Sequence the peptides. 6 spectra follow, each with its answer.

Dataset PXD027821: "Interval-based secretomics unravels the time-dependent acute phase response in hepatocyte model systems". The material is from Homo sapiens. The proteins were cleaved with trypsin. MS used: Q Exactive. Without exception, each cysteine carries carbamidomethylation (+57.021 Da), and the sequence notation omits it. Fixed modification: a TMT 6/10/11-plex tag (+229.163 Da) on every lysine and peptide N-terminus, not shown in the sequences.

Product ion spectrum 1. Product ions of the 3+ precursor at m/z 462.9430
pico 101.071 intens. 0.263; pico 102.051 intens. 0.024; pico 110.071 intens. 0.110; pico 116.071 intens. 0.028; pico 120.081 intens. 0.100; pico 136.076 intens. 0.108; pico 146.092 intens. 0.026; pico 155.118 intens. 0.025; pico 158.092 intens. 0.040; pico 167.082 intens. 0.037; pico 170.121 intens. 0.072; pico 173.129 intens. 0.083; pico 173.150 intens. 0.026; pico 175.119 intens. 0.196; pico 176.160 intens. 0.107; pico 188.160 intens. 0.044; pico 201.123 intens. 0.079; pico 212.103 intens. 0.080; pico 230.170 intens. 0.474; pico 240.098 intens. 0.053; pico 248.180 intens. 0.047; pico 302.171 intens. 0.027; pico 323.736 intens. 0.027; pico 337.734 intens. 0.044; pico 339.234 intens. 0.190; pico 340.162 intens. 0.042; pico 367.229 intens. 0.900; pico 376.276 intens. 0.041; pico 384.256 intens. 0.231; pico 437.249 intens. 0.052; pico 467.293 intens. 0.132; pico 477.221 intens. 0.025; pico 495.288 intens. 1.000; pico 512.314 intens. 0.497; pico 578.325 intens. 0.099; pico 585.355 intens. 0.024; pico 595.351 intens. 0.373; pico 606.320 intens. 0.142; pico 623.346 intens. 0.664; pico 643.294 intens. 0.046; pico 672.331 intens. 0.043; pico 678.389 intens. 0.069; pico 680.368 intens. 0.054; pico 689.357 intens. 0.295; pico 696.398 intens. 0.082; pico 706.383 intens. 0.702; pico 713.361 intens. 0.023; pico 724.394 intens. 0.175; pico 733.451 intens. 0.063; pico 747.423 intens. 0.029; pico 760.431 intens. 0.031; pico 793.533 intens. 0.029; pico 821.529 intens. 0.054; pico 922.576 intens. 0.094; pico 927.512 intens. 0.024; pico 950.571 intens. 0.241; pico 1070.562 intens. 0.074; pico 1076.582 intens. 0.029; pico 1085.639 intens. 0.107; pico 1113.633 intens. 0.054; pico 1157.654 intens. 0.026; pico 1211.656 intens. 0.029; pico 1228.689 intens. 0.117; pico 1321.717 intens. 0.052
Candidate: SKFEYVR
Estimated probability: 90%
Runners-up: n/a
Interpreted peaks: 120.081 immonium F; 136.076 immonium Y; 158.092 y1-NH3; 175.119 y1; 230.170 tag ion; 337.734 b2^2; 437.249 y3; 713.361 y5; 793.533 a3; 821.529 b3; 922.576 a4; 950.571 b4; 1085.639 a5; 1113.633 b5

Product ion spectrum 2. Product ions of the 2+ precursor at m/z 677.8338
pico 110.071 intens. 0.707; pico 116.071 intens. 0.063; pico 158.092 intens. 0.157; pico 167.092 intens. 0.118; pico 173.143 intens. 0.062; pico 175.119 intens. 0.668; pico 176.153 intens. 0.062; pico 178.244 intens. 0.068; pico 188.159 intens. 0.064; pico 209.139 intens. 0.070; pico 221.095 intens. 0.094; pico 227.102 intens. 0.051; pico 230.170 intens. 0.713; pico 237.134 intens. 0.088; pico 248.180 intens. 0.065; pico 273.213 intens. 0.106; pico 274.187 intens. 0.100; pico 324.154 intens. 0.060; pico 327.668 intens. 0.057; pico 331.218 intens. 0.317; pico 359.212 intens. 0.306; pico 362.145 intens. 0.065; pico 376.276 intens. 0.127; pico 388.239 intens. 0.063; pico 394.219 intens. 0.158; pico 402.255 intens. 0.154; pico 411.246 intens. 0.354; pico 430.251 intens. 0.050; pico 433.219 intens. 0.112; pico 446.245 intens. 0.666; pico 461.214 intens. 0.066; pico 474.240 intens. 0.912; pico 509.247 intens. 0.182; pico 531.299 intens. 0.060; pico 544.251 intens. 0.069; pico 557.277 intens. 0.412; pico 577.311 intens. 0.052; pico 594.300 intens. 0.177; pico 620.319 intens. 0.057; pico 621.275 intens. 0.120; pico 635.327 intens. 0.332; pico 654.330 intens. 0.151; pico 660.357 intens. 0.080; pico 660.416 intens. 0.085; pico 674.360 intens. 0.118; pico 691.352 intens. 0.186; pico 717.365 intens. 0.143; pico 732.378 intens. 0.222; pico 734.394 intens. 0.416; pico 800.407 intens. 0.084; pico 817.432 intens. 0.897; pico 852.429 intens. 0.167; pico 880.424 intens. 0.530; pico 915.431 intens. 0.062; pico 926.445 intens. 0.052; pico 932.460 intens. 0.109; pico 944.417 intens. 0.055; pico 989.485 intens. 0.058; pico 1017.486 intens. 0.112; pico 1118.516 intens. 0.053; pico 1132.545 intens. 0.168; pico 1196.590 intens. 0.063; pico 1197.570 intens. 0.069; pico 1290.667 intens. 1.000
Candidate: EDM[Oxidation]PPEHVR
Estimated probability: 99%
Runners-up: n/a
Interpreted peaks: 110.071 immonium H; 158.092 y1-NH3; 175.119 y1; 230.170 tag ion; 274.187 y2; 324.154 int. PPE; 331.218 a1; 359.212 b1; 394.219 y3-NH3; 411.246 y3; 446.245 a2; 461.214 int. PPEH; 474.240 b2; 557.277 b3-CH4SO; 620.319 y5-NH3; 621.275 b3; 654.330 b4-CH4SO; 717.365 y6-NH3; 734.394 y6; 817.432 y7-CH4SO; 880.424 b6-CH4SO; 932.460 y8-CH4SO; 944.417 b6; 1017.486 b7-CH4SO

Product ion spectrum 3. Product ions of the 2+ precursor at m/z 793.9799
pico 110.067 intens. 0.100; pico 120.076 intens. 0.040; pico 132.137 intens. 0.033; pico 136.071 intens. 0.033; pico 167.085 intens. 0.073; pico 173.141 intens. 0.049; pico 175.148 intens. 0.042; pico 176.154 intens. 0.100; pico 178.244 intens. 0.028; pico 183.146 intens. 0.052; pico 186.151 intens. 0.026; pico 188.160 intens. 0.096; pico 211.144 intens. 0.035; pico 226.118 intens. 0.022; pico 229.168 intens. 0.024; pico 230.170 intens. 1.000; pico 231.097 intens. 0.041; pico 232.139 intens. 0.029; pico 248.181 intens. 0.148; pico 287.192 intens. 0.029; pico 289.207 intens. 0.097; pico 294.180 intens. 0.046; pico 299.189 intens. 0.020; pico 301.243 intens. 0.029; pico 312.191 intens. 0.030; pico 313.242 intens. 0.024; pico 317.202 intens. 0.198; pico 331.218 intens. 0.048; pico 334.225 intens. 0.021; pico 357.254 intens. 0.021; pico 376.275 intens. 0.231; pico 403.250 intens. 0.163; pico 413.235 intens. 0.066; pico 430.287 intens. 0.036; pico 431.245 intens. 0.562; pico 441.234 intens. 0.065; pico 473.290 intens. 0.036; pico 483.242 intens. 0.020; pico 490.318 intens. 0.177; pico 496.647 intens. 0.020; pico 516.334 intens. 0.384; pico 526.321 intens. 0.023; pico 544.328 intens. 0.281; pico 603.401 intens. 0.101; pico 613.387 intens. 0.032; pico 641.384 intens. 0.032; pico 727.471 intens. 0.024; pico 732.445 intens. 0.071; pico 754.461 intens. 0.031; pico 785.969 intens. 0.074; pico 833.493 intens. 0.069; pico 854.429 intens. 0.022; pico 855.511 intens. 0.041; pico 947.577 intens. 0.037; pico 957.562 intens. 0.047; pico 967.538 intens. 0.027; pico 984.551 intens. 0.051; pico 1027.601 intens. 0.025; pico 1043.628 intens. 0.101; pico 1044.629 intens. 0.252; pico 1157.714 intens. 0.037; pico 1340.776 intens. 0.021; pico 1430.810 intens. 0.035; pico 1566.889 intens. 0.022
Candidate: SNLPLTEINK
Estimated probability: 99%
Runners-up: n/a
Interpreted peaks: 211.144 int. LP; 230.170 tag ion; 231.097 int. TE; 289.207 a1; 294.180 int. PLT-H2O; 312.191 int. PLT; 317.202 b1; 376.275 y1; 403.250 a2; 413.235 b2-H2O; 431.245 b2; 441.234 int. PLTE; 473.290 y2-NH3; 490.318 y2; 516.334 a3; 526.321 b3-H2O; 544.328 b3; 603.401 y3; 613.387 a4; 641.384 b4; 732.445 y4; 754.461 b5; 833.493 y5; 855.511 b6; 984.551 b7; 1043.628 y7

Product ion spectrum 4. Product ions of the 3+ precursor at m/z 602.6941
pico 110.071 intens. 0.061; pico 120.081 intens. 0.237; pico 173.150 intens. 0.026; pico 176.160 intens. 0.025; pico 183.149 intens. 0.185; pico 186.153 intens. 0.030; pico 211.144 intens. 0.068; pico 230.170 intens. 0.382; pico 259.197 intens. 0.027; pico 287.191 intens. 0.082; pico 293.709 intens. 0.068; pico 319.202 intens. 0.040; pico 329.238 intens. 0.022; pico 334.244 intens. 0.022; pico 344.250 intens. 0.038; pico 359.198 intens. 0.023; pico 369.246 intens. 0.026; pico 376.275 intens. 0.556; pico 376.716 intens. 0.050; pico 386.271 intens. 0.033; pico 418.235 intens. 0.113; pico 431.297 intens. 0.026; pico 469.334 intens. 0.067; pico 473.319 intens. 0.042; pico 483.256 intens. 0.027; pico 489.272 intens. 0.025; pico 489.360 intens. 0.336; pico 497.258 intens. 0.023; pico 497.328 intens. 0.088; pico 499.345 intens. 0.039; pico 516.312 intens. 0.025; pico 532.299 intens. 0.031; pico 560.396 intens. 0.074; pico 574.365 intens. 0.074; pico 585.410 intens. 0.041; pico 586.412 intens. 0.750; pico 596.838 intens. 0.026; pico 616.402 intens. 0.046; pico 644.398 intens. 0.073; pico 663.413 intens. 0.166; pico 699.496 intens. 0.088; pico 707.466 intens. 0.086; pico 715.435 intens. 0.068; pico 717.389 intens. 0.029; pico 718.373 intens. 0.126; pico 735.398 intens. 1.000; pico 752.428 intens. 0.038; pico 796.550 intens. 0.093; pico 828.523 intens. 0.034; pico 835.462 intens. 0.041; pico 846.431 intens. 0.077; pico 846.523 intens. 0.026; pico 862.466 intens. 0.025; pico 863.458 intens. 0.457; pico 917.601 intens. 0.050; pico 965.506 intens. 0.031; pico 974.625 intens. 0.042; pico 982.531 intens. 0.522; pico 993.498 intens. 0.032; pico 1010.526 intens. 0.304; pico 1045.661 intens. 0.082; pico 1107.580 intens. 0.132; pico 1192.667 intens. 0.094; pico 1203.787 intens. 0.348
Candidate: RFSDQFPLPLK
Estimated probability: 99%
Runners-up: n/a
Interpreted peaks: 120.081 immonium F; 183.149 int. PL-CO; 211.144 int. PL; 230.170 tag ion; 293.709 y3^2; 359.198 b4-H2O^2; 376.275 y1; 386.271 b1; 489.360 y2; 497.258 b6-NH3^2; 516.312 b2-NH3; 586.412 y3; 699.496 y4; 717.389 b4-H2O; 718.373 b4-NH3; 735.398 b4; 796.550 y5; 835.462 a5; 846.431 b5-NH3; 863.458 b5; 982.531 a6; 993.498 b6-NH3; 1010.526 b6; 1107.580 b7

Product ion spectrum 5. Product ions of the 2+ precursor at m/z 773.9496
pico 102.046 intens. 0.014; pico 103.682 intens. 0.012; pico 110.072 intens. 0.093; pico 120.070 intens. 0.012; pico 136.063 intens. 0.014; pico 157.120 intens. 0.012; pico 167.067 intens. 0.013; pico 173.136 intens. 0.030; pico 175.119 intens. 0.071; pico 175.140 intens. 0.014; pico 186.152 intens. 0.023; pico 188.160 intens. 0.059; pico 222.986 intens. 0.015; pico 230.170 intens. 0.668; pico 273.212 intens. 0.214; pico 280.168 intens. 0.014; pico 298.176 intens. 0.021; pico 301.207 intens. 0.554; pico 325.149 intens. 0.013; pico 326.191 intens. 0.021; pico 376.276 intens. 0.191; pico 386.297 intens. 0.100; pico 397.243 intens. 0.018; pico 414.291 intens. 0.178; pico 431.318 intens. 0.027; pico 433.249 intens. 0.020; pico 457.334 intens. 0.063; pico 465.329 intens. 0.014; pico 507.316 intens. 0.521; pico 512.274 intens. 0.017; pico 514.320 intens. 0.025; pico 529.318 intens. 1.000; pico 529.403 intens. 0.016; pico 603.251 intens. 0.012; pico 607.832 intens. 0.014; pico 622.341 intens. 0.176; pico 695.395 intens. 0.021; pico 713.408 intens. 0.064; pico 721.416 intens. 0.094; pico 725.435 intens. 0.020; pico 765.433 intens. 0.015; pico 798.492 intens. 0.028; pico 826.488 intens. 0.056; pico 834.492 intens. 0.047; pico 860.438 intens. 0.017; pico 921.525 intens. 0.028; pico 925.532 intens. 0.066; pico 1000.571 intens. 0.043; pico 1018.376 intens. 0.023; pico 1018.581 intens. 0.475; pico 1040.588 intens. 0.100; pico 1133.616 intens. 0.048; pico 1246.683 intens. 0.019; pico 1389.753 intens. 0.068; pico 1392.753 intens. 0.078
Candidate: AIDPSLVDMK
Estimated probability: 99%
Runners-up: n/a
Interpreted peaks: 230.170 tag ion; 273.212 a1; 280.168 int. PSL-H2O; 298.176 int. PSL; 301.207 b1; 376.276 y1; 386.297 a2; 397.243 int. PSLV; 414.291 b2; 507.316 y2; 512.274 int. PSLVD; 529.318 b3; 622.341 y3; 695.395 b5-H2O; 713.408 b5; 721.416 y4; 765.433 parent-NH3^2; 798.492 a6; 826.488 b6; 834.492 y5; 921.525 y6; 1000.571 y7-H2O; 1018.581 y7; 1040.588 b8; 1133.616 y8; 1246.683 y9

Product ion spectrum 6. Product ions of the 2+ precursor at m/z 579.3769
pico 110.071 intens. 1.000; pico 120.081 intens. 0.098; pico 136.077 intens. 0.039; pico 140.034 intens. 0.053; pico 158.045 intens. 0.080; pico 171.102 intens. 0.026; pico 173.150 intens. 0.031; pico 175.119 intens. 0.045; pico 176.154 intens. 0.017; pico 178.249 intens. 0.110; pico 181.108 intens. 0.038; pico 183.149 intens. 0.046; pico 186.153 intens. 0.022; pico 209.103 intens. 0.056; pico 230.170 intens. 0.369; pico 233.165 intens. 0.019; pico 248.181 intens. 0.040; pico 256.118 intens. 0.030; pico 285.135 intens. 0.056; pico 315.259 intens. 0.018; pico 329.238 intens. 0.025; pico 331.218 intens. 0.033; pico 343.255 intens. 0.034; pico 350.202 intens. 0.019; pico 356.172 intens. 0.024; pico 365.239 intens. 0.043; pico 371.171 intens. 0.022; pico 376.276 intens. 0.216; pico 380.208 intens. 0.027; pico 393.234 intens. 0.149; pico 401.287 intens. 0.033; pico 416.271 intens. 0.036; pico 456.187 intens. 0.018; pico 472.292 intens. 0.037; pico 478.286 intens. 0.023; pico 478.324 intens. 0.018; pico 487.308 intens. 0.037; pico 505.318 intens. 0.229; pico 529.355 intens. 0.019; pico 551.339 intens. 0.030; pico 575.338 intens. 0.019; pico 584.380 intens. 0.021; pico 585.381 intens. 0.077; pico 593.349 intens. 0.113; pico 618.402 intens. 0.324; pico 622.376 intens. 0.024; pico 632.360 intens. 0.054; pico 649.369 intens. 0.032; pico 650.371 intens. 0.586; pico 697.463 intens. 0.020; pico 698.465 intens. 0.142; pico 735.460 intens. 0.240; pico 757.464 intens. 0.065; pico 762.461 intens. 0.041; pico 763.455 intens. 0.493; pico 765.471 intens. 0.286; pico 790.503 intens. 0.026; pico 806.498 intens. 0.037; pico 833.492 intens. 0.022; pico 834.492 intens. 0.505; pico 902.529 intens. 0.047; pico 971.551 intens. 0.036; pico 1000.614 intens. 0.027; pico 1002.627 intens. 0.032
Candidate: TVVLDLLR
Estimated probability: 90%
Runners-up: n/a
Interpreted peaks: 175.119 y1; 230.170 tag ion; 331.218 b1; 401.287 y3; 529.355 b3; 757.464 b5